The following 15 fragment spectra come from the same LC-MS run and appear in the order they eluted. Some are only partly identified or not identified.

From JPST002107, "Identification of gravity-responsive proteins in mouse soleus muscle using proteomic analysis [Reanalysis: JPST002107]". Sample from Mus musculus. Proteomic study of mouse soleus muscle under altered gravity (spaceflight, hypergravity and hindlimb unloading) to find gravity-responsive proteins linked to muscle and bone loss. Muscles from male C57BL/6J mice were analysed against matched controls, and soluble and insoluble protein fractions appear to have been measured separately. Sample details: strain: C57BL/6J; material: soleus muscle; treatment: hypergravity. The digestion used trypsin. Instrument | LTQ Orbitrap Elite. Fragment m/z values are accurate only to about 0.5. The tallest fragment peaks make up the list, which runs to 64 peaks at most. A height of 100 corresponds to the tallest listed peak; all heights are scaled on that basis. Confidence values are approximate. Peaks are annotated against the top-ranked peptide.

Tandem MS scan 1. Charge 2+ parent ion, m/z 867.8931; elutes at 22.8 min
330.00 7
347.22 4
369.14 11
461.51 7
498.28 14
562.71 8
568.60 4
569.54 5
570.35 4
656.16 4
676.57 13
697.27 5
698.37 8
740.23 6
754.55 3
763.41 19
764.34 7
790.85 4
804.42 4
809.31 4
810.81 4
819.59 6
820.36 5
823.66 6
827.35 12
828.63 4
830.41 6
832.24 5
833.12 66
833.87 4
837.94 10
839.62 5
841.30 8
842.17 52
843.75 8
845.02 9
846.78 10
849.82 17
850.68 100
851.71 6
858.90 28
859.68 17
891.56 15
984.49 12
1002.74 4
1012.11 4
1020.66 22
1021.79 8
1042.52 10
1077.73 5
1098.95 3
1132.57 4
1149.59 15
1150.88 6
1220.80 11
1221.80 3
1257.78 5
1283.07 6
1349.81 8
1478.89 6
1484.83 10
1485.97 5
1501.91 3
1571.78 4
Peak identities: none made
Rank 1: not identified

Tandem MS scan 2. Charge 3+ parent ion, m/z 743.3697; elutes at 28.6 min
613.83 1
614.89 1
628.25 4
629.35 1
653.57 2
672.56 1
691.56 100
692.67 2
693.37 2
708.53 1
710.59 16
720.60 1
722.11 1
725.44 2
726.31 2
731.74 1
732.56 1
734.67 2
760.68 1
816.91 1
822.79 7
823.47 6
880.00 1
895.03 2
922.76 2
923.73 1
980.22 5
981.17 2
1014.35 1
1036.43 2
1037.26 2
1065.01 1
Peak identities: none made
Rank 1: no peptide assigned

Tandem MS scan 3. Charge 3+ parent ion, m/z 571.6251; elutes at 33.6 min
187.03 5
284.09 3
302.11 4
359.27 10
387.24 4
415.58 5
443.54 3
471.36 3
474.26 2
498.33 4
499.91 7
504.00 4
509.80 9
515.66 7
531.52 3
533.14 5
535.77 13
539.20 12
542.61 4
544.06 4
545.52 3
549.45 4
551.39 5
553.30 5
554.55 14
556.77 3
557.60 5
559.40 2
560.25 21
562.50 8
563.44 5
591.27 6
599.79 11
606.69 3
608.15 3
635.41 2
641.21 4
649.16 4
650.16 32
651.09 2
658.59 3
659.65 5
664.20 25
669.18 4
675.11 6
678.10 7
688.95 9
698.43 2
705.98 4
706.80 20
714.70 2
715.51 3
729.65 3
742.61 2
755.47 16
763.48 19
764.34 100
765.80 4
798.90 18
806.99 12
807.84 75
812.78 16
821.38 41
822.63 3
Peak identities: none made
Rank 1: no reliable match

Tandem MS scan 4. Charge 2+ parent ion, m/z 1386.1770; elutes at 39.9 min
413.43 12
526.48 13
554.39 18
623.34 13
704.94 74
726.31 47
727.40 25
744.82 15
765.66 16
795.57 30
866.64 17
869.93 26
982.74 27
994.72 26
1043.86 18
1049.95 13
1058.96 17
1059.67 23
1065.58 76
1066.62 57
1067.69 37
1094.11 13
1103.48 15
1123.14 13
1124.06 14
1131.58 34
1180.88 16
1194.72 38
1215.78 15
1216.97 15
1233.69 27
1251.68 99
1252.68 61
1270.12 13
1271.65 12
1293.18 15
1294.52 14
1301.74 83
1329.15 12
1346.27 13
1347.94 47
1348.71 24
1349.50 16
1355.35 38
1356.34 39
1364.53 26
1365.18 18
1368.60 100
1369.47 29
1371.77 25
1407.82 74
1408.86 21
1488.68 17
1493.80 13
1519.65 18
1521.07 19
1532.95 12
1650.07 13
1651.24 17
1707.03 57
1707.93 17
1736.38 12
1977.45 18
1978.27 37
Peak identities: none made
Rank 1: unknown

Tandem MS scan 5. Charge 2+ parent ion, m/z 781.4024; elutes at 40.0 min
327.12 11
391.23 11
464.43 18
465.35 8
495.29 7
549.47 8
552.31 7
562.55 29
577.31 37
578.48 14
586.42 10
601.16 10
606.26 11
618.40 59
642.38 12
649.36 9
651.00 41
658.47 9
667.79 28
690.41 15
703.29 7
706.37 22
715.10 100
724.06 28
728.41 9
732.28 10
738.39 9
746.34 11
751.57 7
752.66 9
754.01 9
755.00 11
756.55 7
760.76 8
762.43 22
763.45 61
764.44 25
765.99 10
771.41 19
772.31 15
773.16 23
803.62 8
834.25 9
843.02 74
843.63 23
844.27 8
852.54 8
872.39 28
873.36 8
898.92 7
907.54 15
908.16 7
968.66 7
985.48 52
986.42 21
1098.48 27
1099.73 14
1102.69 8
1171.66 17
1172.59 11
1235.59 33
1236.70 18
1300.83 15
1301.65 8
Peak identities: 391.23 (y3 +EKD) | 771.41 (y6 +H(+57.02)GE) | 872.39 (y7 +T) | 985.48 (y8 +I) | 1098.48 (y9 +I) | 1235.59 (y10 +H) | 618.40 (y10^2) | 667.79 (y11^2 +V) | 327.12 (b3 +NLV) | 464.43 (b4 +H) | 690.41 (b6 +II) | 1171.66 (b10) | 1300.83 (b11 +E) | 651.00 (b11^2) | 715.10 (b12^2 +K) | 968.66 (b8-NH3) | 549.47 (a5) | 577.31 (y5 or b5) | 465.35 (b4+i) | 873.36 (y7+i) | 986.42 (y8+i) | 1172.59 (b10+i) | 1236.70 (y10+i) | 1301.65 (b11+i)
Rank 1: NLVHIITH(+57.02)GEEKD [likely]

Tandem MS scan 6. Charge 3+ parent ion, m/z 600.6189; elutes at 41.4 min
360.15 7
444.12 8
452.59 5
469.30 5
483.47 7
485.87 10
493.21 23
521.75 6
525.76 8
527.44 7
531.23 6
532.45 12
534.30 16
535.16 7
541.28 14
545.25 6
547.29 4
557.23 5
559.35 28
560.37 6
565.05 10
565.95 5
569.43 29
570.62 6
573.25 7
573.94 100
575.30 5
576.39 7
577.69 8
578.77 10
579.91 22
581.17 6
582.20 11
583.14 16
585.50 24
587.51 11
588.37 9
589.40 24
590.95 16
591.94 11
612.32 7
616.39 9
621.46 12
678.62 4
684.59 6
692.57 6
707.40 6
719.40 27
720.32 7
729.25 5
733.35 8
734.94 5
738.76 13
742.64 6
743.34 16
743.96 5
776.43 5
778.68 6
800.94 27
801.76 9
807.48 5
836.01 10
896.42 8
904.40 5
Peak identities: 559.35 (y5) | 719.40 (y6 +C(+57.02)) | 904.40 (y8 +GQ) | 534.30 (y9^2 +Y) | 807.48 (y13^2) | 733.35 (b6) | 896.42 (b7 +Y) | 621.46 (b10^2 +GQC(+57.02)) | 707.40 (b12^2 +GD) | 541.28 (b9^2 or y5-H2O) | 560.37 (y5+i) | 720.32 (y6+i)
Rank 1: GEM(+15.99)K(+57.02)ITYGQC(+57.02)GDVLR [unlikely] or (+57.02)-GEM(+15.99)KITYGQC(+57.02)GDVLR [unlikely] or GE(+57.02)M(+15.99)KITYGQC(+57.02)GDVLR [unlikely]

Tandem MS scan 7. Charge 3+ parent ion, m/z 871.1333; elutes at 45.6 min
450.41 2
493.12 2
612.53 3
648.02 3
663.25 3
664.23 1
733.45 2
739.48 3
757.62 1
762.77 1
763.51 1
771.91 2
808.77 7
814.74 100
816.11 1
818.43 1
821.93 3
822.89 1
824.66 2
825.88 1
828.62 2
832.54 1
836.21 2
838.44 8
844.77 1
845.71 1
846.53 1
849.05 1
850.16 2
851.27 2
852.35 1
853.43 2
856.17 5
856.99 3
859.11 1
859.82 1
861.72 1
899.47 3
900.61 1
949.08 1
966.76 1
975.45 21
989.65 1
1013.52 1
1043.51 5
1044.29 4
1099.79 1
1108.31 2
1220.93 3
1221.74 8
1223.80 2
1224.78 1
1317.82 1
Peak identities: 899.47 (y7) | 450.41 (y7^2) | 648.02 (y11^2) | 975.45 (y17^2) | 1043.51 (y18^2 +H) | 1108.31 (y19^2 +E) | 814.74 (y21^3 +PE) | 838.44 (y22^3 +A) | 663.25 (b6) | 664.23 (b6+i) | 900.61 (y7+i)
Rank 1: VAPEEHPTLLTEAPLNPK(+57.02)ANREK [unlikely] or VAPEEHPTLLTEAPLNPKANRE(+57.02)K [unlikely]

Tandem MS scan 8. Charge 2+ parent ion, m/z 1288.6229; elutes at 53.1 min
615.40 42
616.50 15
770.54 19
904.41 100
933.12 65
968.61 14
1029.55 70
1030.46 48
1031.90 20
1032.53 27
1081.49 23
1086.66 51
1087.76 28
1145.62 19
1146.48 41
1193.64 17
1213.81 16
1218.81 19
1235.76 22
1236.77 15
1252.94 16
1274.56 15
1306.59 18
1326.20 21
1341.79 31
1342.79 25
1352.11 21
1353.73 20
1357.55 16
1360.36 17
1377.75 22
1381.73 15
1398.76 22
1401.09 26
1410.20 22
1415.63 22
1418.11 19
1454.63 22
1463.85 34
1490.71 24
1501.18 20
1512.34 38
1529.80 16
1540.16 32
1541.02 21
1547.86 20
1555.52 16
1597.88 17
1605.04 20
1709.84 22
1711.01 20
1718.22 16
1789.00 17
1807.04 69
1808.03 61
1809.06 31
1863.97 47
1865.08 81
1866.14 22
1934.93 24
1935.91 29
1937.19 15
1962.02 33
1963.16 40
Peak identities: 615.40 (y7) | 1029.55 (y11) | 1086.66 (y12 +G) | 1341.79 (y15 +GPT) | 1709.84 (y19) | 1807.04 (y20 +P) | 904.41 (y20^2) | 1863.97 (y21 +G) | 1934.93 (y22 +A) | 1145.62 (y27^2) | 1235.76 (b15) | 1490.71 (b18 +GPT) | 1547.86 (b19 +G) | 1962.02 (b23) | 1789.00 (y20-H2O) | 1274.56 (b16-H2O) | 1529.80 (b19-H2O) | 770.54 (b10 or y17^2) | 616.50 (y7+i) | 1030.46 (y11+i) | 1087.76 (y12+i) | 1236.77 (b15+i) | 1342.79 (y15+i) | 1711.01 (y19+i) | 1808.03 (y20+i) | 1935.91 (y22+i) | 1963.16 (b23+i)
Rank 1: GNDGAVGAAGPP(+15.99)GPTGPTGPP(+15.99)GFP(+15.99)GAVGAK [unlikely]

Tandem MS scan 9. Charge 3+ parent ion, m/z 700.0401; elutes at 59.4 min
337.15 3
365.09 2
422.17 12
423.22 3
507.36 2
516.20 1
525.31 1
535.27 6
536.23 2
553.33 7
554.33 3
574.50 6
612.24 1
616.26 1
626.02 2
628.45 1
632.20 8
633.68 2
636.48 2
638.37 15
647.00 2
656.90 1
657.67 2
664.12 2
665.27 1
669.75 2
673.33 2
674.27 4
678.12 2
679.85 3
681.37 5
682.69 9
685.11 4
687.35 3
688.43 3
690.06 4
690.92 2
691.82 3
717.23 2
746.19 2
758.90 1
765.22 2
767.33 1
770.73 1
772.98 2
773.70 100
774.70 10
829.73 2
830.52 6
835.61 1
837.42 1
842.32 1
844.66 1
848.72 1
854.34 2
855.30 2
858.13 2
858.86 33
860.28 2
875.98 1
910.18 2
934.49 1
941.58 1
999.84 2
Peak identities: 688.43 (y14^2) | 717.23 (y15^2 +G) | 773.70 (y16^2 +P(+15.99)) | 858.86 (y18^2 +GL) | 553.33 (b6) | 365.09 (b4-H2O) | 422.17 (b5-H2O) | 535.27 (b6-H2O) | 638.37 (a7 or y20^3) | 423.22 (b5-H2O+i) | 536.23 (b6-H2O+i)
Rank 1: EGPVGLP(+15.99)GIDGRP(+15.99)GPIGPAGPR [unlikely] or EGPVGLP(+15.99)GIDGRPGP(+15.99)IGPAGPR [unlikely]

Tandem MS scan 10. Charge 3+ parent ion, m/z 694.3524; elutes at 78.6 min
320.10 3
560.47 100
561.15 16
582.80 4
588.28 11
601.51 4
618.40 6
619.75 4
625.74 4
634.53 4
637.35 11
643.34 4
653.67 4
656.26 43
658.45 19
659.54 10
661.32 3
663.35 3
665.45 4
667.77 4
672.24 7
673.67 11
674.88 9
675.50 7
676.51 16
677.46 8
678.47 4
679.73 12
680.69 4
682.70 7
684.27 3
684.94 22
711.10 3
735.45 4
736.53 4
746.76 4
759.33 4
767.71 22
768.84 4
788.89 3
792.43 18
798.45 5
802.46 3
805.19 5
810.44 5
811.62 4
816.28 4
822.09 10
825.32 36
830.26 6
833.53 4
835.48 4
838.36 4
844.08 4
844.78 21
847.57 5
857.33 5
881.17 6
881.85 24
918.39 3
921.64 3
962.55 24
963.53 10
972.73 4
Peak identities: 735.45 (y7) | 560.47 (y10^2 +LRD) | 767.71 (y13^2 +K(+57.02)ND) | 825.32 (y14^2 +D) | 881.85 (y15^2 +I) | 588.28 (y15^3) | 637.35 (y16^3 +F) | 656.26 (y17^3 +G) | 320.10 (b3 +DGF) | 962.55 (b8) | 673.67 (b11^2 +LRD) | 963.53 (b8+i)
Rank 1: DGFIDK(+57.02)NDLRDTFAALGR [possible] or DGFID(+57.02)KNDLRDTFAALGR [unlikely]

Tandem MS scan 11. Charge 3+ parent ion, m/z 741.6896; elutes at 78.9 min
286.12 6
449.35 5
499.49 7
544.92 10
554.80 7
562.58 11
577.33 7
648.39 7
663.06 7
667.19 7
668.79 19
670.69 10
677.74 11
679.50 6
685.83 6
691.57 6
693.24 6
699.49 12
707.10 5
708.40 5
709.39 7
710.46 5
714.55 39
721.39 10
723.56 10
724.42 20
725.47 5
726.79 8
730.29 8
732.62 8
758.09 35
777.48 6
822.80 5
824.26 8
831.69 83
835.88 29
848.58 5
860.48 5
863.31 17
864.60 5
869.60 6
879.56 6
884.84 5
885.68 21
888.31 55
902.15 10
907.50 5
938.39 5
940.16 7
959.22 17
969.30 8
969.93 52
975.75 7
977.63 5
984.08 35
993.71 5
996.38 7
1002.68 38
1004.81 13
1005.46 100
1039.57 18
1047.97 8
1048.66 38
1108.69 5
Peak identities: none made
Rank 1: no confident match

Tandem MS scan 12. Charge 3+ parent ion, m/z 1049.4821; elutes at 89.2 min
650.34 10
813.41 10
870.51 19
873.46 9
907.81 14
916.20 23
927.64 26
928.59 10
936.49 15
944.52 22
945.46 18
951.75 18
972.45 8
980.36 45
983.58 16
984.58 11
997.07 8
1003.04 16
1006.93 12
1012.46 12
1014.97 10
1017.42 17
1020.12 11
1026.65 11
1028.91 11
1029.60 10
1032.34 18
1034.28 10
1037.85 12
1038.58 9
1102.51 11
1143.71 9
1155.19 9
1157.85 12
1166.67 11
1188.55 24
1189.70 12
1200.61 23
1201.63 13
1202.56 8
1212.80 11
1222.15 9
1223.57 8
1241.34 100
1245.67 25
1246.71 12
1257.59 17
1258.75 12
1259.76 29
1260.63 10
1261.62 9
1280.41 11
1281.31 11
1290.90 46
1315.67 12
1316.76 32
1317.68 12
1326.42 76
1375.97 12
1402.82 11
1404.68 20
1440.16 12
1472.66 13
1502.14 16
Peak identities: none made
Rank 1: not identified

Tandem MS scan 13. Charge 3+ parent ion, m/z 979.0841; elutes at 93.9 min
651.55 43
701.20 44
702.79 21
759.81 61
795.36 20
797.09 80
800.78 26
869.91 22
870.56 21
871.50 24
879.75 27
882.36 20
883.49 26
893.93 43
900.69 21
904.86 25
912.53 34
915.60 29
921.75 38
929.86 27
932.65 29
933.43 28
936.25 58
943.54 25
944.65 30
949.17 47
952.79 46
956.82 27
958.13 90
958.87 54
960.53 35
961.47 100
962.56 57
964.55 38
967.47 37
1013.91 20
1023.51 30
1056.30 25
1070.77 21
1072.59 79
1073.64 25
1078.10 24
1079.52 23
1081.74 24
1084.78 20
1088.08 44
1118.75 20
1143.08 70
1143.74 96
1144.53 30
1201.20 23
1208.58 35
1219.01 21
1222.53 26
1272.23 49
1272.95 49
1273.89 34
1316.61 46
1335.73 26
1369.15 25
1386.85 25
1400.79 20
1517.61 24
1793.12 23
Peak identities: 651.55 (y6) | 912.53 (y8 +NF) | 1072.59 (y9 +C(+57.02)) | 1143.74 (y10 +A) | 1400.79 (y13 +GAE) | 701.20 (y13^2) | 800.78 (y15^2 +SL) | 944.65 (b10) | 1222.53 (b12 +DY) | 1335.73 (b13 +L) | 797.09 (b16^2 +SLG) | 932.65 (b19^2 +AEA) | 1143.08 (b22^2 +C(+57.02)NF) | 1208.58 (b23^2 +M) | 1272.95 (b24^2 +Q) | 1073.64 (y9+i)
Rank 1: (+57.02)-GTGGDSGPEEDYLSLGAEAC(+57.02)NFMQSSAK [unlikely] or GTGGD(+57.02)SGPEEDYLSLGAEAC(+57.02)NFMQSSAK [unlikely]

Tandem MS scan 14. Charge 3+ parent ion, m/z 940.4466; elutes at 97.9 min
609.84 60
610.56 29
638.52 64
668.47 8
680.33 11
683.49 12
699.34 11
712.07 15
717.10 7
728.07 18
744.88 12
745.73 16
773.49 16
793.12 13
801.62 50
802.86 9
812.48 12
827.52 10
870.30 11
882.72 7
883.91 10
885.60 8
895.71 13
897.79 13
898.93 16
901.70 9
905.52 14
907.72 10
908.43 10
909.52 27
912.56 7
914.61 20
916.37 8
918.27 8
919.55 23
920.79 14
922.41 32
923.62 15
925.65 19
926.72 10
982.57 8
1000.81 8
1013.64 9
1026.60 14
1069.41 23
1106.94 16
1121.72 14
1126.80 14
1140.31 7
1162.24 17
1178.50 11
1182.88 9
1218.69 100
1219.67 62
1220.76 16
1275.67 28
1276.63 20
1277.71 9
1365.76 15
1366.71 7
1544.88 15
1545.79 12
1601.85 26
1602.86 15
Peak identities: 909.52 (y8) | 1121.72 (y10 +PD) | 1218.69 (y11 +P) | 609.84 (y11^2) | 1365.76 (y12 +F) | 683.49 (y12^2) | 728.07 (b12^2) | 1601.85 (b13 +F) | 801.62 (b13^2) | 773.49 (b6-H2O) | 1219.67 (y11+i) | 1602.86 (b13+i)
Rank 1: (+57.02)-FSKEEIDQMFAAFPPDVTGNLDYK [unlikely] or FSKEEIDQM(+57.02)FAAFPPDVTGNLDYK [unlikely] or FSK(+57.02)EEIDQMFAAFPPDVTGNLDYK [unlikely]

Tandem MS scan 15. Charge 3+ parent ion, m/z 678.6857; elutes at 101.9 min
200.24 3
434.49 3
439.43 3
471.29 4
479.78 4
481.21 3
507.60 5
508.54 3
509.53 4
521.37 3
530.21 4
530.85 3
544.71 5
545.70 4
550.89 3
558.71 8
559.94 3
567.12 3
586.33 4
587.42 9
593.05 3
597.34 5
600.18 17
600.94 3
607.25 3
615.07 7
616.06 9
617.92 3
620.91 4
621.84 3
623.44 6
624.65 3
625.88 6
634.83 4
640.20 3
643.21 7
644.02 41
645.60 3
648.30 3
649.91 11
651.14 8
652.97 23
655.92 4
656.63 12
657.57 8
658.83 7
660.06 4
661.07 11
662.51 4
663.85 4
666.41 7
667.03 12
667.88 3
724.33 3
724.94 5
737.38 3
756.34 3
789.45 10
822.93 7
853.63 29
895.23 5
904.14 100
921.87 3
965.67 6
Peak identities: 623.44 (y11^2) | 658.83 (y12^2 +A) | 853.63 (y15^2 +EEM) | 904.14 (y16^2 +T) | 587.42 (b5) | 649.91 (y12-H2O^2) | 200.24 (a2)
Rank 1: NLTEEMAGLDE(+57.02)TIAKLTK [unlikely] or NLTEEMAGLDETIAK(+57.02)LTK [unlikely] or NLTEEMAGLD(+57.02)ETIAKLTK [unlikely]